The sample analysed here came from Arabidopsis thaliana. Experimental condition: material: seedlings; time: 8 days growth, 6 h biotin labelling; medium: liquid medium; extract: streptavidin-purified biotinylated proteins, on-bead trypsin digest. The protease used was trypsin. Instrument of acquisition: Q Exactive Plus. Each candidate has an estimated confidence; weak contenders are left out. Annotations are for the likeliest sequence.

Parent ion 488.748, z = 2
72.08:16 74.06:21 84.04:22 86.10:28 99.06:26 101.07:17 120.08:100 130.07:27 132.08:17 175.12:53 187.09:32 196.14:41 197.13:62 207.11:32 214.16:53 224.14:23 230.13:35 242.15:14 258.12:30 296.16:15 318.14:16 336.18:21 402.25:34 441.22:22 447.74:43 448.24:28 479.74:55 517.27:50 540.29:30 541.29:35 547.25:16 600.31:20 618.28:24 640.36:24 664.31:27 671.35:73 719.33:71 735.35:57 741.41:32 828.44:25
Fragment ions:
- 175.12: y1 +R
- 402.25: y3 +NI
- 517.27: y4 +D
- 664.31: y5 +M[Oxidation]
- 735.35: y6 +A
- 242.15: b2 +QL
- 600.31: y5-CH4SO
- 671.35: y6-CH4SO
- 224.14: b2-H2O
- 296.16: b3-NH3
- 101.07: a1
- 214.16: a2
- 479.74: precursor-H2O^2
- 84.04: Imm-Q-NH3
- 86.10: Imm-L/I
Candidate: QLAM[Oxidation]DNIR 0.99
PTMs: oxidation on M4
Calculated mass: 975.4808 Da
Backbone bonds with an ion: 5 of 7
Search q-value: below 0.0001
Order taken from the database: Q1-L2, N6-I7